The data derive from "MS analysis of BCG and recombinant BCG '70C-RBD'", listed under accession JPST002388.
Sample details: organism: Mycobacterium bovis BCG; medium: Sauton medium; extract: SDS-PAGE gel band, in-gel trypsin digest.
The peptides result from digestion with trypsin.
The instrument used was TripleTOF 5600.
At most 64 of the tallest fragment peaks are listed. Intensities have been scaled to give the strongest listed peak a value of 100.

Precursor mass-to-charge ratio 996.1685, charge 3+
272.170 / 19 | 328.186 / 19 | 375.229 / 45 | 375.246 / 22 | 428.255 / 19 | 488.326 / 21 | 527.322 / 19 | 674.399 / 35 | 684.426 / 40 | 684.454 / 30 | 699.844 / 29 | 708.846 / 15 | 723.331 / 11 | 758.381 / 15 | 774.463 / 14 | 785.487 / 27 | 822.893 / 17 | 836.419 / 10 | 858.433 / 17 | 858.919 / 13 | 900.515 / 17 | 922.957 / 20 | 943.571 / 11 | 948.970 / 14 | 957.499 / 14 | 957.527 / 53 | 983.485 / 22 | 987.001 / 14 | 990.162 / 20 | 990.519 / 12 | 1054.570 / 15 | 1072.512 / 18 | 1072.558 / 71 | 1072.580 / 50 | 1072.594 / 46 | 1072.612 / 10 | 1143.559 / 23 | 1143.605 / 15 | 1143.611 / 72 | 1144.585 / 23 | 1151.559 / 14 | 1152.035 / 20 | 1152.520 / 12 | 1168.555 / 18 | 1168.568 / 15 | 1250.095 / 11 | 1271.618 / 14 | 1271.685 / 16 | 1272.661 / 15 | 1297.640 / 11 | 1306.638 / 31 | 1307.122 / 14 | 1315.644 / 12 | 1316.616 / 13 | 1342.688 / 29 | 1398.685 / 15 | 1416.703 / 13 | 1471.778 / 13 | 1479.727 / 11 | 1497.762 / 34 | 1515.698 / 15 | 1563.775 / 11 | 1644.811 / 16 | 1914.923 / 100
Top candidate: EGGVGVHSIFGGAFTVEAQAN(+0.98)GDTPVITVR
Confidence in the match: firm, 99%
Explained intensity: 59%; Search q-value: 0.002; Precursor neutral mass: 2985.484 Da
Explained peaks:
  375.229 y3+
  488.326 y4+
  684.454 y6+
  699.844 b15-H2O++
  708.846 b15++
  723.331 b8+
  758.381 b16++
  785.487 y7+
  822.893 b17++
  836.419 b9+
  858.433 b18++
  900.515 y8+
  948.970 b20-H2O++
  957.527 y9+
  983.485 b10+
  990.162 precursor-H2O+++
  990.519 precursor-NH3+++
  1054.570 y10-H2O+
  1072.558 y10+
  1143.559 b24-NH3++
  1143.605 y11+
  1152.035 b24++
  1152.520 b24++ iso1
  1168.568 b13+
  1250.095 b26++
  1271.685 y12+
  1297.640 b14-H2O+
  1306.638 b27++
  1307.122 b27++ iso1
  1315.644 b14+
  1342.688 y13+
  1398.685 b15-H2O+
  1416.703 b15+
  1471.778 y14+
  1497.762 b16-H2O+
  1644.811 b17+
  1914.923 b20+